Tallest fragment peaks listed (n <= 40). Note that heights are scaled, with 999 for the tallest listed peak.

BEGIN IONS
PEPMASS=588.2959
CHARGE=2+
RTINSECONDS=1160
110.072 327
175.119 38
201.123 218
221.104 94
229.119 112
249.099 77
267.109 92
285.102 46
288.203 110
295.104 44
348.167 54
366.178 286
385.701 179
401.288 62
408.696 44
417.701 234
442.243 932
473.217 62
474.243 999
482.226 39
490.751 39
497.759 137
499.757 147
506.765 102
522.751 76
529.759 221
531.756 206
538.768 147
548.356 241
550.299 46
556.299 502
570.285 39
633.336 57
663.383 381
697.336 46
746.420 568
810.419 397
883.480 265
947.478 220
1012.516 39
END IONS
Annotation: y_7^2+ 474.243, y_7-64^2+ 442.243, y_6-64 746.420, precursor-64^2+ 556.299, y_6 810.419, y_5 663.383, imm H 110.072, b_3 366.178, y_7-64 883.480, y_4 548.356, y_8-18^2+ 529.759, y_7 947.478, a_2 201.123, y_8^2+ 538.768, b_2 229.119, y_2 288.203, y_8-64^2+ 506.765, int EH 267.109, int EH-18 249.099, b_8^2+ 522.751, y_3 401.288, b_3-18 348.167, int HM(ox) 285.102, y_8-64 1012.516
Best match: VEHM(ox)DFIRI
How sure: 99%
Competing matches: none
PTMs: oxidation on M4
Share of listed intensity explained: 82%
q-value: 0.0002
Measured neutral mass: 1174.577 Da

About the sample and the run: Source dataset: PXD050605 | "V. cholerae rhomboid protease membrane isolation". The biological source of the sample is Vibrio cholerae O1 biovar El Tor str. N16961. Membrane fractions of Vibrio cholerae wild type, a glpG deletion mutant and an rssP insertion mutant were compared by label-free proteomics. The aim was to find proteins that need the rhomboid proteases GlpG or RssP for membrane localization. The sample: strain: N16961; material: membrane fraction; fraction: gel band 10. Cleavage enzyme: trypsin. The spectra were recorded on Orbitrap Fusion Lumos.